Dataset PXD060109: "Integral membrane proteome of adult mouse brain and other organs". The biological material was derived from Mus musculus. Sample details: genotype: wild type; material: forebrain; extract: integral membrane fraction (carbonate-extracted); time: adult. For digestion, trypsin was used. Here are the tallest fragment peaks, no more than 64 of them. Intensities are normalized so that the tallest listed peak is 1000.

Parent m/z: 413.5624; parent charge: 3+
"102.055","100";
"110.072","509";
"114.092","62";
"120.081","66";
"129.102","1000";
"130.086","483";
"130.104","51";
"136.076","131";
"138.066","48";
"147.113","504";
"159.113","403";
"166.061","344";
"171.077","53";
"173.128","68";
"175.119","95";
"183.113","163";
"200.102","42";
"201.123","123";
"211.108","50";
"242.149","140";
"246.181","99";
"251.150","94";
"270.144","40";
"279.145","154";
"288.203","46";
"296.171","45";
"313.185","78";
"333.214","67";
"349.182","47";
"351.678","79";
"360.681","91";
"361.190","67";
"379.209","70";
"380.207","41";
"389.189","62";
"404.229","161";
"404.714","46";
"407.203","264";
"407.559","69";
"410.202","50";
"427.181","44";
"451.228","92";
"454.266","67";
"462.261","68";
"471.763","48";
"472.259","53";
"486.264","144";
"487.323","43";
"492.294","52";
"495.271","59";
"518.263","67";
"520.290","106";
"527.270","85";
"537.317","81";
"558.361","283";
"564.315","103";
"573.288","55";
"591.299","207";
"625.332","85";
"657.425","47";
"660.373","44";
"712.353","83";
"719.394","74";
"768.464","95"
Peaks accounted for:
mz,ion
147.113,y(1) +K
246.181,y(2) +V
333.214,y(3) +S
462.261,y(4) +E
591.299,y(5) +E
719.394,y(6) +K
537.317,y(9)++ +LQL
166.061,b(1) +(fo)-H
279.145,b(2) +L
407.203,b(3) +Q
520.290,b(4) +L
129.102,y(1)-H2O
130.086,y(1)-NH3
573.288,y(5)-H2O
471.763,y(8)-H2O++
472.259,y(8)-NH3++
389.189,b(3)-H2O
380.207,b(6)-H2O++
138.066,a(1)
251.150,a(2)
379.209,a(3)
492.294,a(4)
407.559,prec-H2O+++
242.149,LQ internal
102.055,imm. E
110.072,imm. H
130.104,y(1)-H2O iso1
Likeliest peptide: (fo)-HLQLKEESVK
Assignment confidence: good, 85%
Modified residues: formylation on the N-terminus
Formula: C54H91N15O18
Theoretical neutral mass: 1237.6667 Da
Precursor mass error: -1.0 ppm
Cleavages seen: 9 of 9
Taxon: Mus musculus
Observed mass: 1237.665 Da
Stretches of unproven order: none